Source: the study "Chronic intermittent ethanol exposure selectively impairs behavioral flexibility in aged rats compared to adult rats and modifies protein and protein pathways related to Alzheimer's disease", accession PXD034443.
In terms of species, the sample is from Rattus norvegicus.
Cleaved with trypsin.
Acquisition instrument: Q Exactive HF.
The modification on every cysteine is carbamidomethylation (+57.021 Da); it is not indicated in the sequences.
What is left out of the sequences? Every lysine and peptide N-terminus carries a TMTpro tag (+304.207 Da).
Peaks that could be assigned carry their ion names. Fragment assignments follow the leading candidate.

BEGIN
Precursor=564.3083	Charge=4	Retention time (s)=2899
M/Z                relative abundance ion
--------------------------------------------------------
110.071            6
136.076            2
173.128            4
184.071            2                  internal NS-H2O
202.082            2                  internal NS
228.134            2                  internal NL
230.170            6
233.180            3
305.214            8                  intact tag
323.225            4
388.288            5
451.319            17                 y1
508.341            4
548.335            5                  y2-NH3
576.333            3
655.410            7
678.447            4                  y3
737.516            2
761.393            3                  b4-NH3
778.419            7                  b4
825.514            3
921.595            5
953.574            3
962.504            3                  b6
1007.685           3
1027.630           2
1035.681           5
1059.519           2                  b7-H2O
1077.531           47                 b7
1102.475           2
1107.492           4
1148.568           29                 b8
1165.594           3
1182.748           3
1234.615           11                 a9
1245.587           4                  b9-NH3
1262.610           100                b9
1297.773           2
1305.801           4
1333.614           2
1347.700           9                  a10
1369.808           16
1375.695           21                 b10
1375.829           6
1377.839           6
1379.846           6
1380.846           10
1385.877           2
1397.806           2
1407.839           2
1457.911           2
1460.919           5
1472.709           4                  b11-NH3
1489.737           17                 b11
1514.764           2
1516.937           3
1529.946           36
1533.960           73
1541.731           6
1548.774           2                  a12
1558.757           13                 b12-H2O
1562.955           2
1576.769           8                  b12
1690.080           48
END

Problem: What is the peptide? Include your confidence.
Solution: RDAMPSDANLNSINK (prob. 0.99)